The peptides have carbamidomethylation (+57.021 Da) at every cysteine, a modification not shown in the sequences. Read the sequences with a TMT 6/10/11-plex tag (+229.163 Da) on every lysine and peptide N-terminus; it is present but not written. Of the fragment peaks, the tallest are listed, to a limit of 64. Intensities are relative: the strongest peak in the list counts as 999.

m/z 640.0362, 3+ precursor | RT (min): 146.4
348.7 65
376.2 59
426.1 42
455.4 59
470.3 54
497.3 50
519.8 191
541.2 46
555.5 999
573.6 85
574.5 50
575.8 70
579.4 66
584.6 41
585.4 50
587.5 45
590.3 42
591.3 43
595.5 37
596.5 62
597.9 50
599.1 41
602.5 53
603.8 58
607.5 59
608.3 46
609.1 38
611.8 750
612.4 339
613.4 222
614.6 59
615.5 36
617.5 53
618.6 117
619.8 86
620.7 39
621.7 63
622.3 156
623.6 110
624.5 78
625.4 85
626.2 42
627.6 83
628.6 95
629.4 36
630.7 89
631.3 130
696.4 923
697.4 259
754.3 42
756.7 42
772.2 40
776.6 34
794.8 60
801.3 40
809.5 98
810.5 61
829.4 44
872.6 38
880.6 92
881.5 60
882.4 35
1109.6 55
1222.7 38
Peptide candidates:
1. GVQVPAGAEAIPEPVVR (probable, 90%)
Molecular formula: C83[13C]4H145N22[15N]O25 | Matched intensity: 52% | From protein: E3 ubiquitin-protein ligase Jade-2 (Jade2, Q6ZQF7) | Location: 88-104 | Taxon: Mus musculus | Precursor neutral mass: 1917.087 Da | Residues whose order the peaks leave open: G1-A8, P12-E13, P14-V16
Annotated peaks: 470.3 -> y4+, 696.4 -> y6+, 809.5 -> y7+, 880.6 -> y8+, 455.4 -> b8++, 519.8 -> b9++, 1109.6 -> b10+, 555.5 -> b10++, 1222.7 -> b11+, 611.8 -> b11++, 872.6 -> b16++, 697.4 -> y6+ isotope, 810.5 -> y7+ isotope, 881.5 -> y8+ isotope

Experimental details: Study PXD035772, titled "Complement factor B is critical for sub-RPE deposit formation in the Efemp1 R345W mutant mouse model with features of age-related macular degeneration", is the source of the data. The sample is from Mus musculus. Peptides were generated by digestion with trypsin. The instrument was Orbitrap Fusion Lumos, and the fragmentation method was CID. Fragment m/z values are accurate only to about 0.5.